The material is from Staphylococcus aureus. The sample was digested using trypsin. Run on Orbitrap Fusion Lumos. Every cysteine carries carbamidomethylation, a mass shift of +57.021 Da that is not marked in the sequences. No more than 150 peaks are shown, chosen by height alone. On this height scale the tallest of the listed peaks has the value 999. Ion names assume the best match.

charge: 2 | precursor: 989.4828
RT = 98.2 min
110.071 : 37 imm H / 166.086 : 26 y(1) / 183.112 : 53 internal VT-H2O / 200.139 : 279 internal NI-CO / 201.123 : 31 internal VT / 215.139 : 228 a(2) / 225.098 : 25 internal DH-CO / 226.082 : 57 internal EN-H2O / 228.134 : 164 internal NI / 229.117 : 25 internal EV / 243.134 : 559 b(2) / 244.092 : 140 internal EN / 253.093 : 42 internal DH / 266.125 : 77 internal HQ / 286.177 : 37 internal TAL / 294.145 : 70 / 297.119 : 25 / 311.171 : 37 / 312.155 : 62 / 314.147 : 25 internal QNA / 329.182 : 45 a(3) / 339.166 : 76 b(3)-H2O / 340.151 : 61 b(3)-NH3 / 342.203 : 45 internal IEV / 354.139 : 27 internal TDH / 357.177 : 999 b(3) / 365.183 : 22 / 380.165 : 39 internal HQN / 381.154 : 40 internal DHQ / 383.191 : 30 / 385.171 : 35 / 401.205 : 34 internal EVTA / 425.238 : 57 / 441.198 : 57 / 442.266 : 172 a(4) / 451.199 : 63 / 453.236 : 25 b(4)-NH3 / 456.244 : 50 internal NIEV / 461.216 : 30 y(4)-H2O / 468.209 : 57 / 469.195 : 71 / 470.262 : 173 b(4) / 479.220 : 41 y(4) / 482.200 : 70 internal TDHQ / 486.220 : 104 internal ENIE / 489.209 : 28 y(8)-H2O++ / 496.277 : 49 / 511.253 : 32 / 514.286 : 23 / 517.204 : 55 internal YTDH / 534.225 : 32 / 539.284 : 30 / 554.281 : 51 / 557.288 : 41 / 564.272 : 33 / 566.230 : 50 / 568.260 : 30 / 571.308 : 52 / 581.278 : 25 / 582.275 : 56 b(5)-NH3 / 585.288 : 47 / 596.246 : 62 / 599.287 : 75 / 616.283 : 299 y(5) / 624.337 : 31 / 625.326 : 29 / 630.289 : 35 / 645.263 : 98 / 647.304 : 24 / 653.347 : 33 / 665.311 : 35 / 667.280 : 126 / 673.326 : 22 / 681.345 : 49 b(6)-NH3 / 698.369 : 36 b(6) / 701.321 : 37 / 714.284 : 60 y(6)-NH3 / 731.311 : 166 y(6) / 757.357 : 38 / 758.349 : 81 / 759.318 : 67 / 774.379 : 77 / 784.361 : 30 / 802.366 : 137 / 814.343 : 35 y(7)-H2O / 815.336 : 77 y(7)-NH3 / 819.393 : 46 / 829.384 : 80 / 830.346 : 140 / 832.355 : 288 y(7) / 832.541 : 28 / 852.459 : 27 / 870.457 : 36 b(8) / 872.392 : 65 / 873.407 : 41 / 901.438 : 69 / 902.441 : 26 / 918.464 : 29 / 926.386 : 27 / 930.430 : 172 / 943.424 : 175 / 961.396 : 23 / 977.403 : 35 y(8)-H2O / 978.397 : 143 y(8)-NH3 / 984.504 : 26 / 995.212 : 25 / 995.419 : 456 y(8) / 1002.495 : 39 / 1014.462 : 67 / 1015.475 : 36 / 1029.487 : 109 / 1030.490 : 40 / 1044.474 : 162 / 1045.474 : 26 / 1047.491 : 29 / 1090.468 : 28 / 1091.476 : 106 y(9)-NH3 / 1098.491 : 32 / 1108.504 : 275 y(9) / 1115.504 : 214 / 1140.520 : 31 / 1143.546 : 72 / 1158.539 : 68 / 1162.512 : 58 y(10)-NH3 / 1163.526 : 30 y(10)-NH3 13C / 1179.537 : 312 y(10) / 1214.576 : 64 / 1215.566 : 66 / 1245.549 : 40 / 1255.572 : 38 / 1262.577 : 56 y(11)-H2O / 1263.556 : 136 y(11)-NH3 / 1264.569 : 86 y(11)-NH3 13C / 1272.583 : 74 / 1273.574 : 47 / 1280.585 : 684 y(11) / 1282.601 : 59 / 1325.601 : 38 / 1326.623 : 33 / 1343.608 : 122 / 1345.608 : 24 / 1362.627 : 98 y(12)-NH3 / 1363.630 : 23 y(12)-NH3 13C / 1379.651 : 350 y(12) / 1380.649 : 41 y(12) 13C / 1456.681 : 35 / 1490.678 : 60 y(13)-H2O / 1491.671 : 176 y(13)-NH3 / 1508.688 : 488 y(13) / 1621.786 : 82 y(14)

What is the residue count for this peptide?
Peptide length = 17 residues.

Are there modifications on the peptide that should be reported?
Negative.

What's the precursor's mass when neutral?
Subtract 1.00728 from the m/z and multiply the result by 2: 1976.951 Da.

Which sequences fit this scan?
LENIEVTALYTDHQNAF
ID confidence: near certain, 99%